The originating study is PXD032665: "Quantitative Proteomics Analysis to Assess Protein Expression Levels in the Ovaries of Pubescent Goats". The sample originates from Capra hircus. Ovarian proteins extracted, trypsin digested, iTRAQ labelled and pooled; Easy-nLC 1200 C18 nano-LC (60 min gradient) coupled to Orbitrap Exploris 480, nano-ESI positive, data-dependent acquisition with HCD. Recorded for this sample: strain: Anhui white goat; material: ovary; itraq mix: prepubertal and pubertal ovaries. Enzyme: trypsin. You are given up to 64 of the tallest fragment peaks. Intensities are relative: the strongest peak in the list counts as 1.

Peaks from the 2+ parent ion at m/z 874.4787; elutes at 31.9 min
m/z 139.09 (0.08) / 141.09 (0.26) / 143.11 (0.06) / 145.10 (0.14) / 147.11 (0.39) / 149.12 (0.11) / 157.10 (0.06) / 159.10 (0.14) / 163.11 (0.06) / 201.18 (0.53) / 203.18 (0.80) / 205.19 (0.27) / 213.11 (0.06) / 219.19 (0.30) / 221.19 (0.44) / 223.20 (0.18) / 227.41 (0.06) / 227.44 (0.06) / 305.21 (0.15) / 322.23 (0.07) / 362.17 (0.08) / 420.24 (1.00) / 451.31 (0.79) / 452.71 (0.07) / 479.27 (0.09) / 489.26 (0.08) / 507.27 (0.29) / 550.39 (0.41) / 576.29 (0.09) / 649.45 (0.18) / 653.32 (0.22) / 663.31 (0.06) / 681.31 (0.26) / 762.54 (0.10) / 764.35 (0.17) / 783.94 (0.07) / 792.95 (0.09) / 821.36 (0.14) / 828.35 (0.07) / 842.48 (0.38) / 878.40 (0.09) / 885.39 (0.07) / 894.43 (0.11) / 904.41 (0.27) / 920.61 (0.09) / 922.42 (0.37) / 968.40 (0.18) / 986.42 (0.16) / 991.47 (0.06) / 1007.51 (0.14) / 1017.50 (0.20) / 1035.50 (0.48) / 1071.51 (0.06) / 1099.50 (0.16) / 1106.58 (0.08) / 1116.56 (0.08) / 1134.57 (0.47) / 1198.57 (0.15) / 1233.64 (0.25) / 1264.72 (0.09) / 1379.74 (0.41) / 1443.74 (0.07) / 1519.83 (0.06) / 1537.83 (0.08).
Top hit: [iTRAQ8plex]-DSC[Propionamide]M[Oxidation]GTLVVK[iTRAQ8plex]
Assignment confidence: 0.90
Chemical formula: C60[13C]14H130N18[15N]2O23S2; Bonds covered: 9 of 9; Order not shown by the fragments: none
Assignments:
m/z 420.24: b1
m/z 451.31: y1
m/z 479.27: a2
m/z 489.26: b2-H2O
m/z 507.27: b2
m/z 550.39: y2
m/z 649.45: y3
m/z 653.32: a3
m/z 663.31: b3-H2O
m/z 681.31: b3
m/z 762.54: y4
m/z 764.35: b4-CH4SO
m/z 828.35: b4
m/z 842.48: precursor-CH4SO^2
m/z 885.39: b5
m/z 920.61: y6
m/z 968.40: b6-H2O
m/z 986.42: b6
m/z 1035.50: b7-CH4SO
m/z 1071.51: a7
m/z 1099.50: b7
m/z 1134.57: b8-CH4SO
m/z 1198.57: b8
m/z 1233.64: b9-CH4SO
m/z 1264.72: y9-CH4SO